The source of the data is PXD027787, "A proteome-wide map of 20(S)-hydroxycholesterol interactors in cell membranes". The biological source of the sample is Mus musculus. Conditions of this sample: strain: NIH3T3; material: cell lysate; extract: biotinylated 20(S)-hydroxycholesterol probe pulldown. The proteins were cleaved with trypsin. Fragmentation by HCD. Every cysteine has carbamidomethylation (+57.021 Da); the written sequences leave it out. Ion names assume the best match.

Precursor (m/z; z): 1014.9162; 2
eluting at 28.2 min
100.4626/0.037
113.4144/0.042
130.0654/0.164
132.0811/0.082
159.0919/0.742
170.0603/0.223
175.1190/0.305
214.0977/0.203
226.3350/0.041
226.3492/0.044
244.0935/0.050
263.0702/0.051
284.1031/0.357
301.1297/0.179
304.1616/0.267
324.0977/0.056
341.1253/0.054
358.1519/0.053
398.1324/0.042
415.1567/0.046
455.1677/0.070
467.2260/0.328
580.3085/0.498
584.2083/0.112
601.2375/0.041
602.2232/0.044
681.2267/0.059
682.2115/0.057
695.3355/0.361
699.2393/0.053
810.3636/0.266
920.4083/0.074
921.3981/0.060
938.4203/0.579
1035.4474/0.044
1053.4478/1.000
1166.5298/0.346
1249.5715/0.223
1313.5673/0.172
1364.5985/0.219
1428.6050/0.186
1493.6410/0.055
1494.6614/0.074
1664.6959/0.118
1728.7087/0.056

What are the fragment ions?
159.0919  Imm-W
175.1190  y1
244.0935  internal NE
263.0702  internal DM[Oxidation]
284.1031  b2-NH3
301.1297  b2
304.1616  y2
341.1253  b3-NH3
358.1519  b3
415.1567  internal NGNE
455.1677  b4-NH3
467.2260  y3
580.3085  y4
584.2083  b5-NH3
601.2375  b5
695.3355  y5
699.2393  b6-NH3
810.3636  y6
920.4083  y7-H2O
921.3981  y7-NH3
938.4203  y7
1035.4474  y8-H2O
1053.4478  y8
1166.5298  y9
1249.5715  y10-CH4SO
1313.5673  y10
1364.5985  y11-CH4SO
1428.6050  y11
1493.6410  y12-CH4SO
1664.6959  y14-CH4SO
1728.7087  y14

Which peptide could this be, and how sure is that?
WNGNEDM[Oxidation]IDQDDLYER
Confidence: 99%

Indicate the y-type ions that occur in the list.
y1, y2, y3, y4, y5, y6, y7, y8, y9, y10, y11 and y14.

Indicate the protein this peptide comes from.
Prenylcysteine oxidase 1 (Pcyox1, Q9CQF9), residues 485 to 500.